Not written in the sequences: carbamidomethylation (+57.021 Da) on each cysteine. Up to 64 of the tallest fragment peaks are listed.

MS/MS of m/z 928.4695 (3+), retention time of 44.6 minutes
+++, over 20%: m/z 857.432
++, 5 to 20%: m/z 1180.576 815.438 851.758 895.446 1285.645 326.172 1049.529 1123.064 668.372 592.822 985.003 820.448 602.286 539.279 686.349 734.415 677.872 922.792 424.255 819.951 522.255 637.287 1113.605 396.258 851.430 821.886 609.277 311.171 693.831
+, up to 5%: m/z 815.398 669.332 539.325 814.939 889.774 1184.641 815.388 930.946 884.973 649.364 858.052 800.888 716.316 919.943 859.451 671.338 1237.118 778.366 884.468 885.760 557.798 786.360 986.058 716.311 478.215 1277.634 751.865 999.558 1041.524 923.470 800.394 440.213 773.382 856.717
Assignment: VNPIDFENSEGNLGIANAIFEHLAAK
Confidence: 99%
Mods: none
Precursor error: -2.1 ppm
Precursor neutral mass: 2782.387 Da
Fragment matches: 311.17 b(3), 326.17 y(6)-NH3++, 396.26 a(4), 424.26 b(4), 440.21 internal NPID, 522.26 b(5)-NH3, 539.28 b(5), 539.33 y(5), 592.82 y(11)++, 649.36 y(12)++, 668.37 y(6), 677.87 y(13)++, 686.35 b(6), 734.42 y(14)++, 815.40 b(7), 815.44 y(7), 819.95 y(16)++, 820.45 y(16)++ iso1, 857.43 y(24)+++, 884.47 y(17)++, 884.97 y(17)++ iso1, 895.45 y(25)+++, 922.79 parent-NH3+++, 985.00 y(19)++, 999.56 y(9), 1049.53 y(20)++, 1113.61 y(10), 1123.06 y(21)++, 1180.58 y(22)++, 1184.64 y(11), 1237.12 y(23)++, 1285.65 y(24)++

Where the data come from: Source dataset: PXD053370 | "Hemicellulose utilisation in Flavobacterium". Sample organism: Flavobacterium sp. F52. Sample details: strain: DSM2064 (UW101); material: whole cells; medium: minimal A medium with glucose. Proteolysis was carried out with trypsin. The data come from Orbitrap Fusion.